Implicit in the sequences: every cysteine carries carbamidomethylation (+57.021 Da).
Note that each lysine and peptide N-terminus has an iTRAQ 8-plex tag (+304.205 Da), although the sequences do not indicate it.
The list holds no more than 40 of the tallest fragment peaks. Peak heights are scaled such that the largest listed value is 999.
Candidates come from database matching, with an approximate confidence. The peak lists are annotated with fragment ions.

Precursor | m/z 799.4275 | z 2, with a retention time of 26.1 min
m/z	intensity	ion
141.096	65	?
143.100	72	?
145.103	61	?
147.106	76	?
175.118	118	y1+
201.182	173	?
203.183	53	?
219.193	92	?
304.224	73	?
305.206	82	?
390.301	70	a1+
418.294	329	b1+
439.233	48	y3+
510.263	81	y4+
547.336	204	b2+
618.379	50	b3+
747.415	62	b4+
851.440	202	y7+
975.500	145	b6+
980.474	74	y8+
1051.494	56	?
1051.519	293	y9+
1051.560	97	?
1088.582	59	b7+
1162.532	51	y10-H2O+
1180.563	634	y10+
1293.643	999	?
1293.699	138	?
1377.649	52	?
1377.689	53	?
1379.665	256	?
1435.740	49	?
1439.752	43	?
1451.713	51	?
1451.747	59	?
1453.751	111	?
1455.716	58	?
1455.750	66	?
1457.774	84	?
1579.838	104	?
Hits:
1) LEAENNLATYR, 99%
Modified residues: only the fixed ones; Theoretical neutral mass: 1596.8414 Da; Bonds covered: 8 of 10; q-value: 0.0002; Taxon: Felis catus; Order taken from the database: T9-Y10

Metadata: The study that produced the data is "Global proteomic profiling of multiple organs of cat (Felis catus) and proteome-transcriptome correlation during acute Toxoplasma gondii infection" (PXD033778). Species of origin: Felis catus. The sample: time: 7 days post-infection. Peptides were generated by digestion with trypsin. The instrument was TripleTOF 5600.